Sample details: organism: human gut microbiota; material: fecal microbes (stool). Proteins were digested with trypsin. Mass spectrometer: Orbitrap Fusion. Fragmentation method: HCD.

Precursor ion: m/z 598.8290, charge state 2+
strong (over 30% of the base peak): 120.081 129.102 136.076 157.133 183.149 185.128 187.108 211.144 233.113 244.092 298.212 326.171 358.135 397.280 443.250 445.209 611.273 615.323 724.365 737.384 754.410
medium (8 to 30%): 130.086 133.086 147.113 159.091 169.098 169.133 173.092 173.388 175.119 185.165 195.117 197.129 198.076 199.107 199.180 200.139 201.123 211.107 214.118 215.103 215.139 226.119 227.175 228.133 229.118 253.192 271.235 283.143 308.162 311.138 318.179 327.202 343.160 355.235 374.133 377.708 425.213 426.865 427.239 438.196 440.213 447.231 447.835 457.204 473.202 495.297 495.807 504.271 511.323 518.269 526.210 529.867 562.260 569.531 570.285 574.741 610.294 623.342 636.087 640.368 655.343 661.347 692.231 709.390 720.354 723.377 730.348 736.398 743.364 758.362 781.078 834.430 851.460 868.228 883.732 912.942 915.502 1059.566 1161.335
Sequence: LALVNENPLDV
Reliability: 99%
Mods: none; Calculated monoisotopic mass: 1195.6449 Da; Mass error: -1.2 ppm; Share of listed intensity explained: 33%
Peaks accounted for:
m/z 233.113: y_2
m/z 443.250: y_4
m/z 185.128: b_2
m/z 298.212: b_3
m/z 397.280: b_4
m/z 511.323: b_5
m/z 640.368: b_6
m/z 754.410: b_7
m/z 851.460: b_8
m/z 215.103: y_2-H2O
m/z 623.342: b_6-NH3
m/z 736.398: b_7-H2O
m/z 737.384: b_7-NH3
m/z 834.430: b_8-NH3
m/z 157.133: a_2
m/z 326.171: int(PLD)
m/z 327.202: int(LVN)
m/z 343.160: int(VNE)
m/z 358.135: int(NEN)
m/z 440.213: int(NPLD)
m/z 457.204: int(VNEN)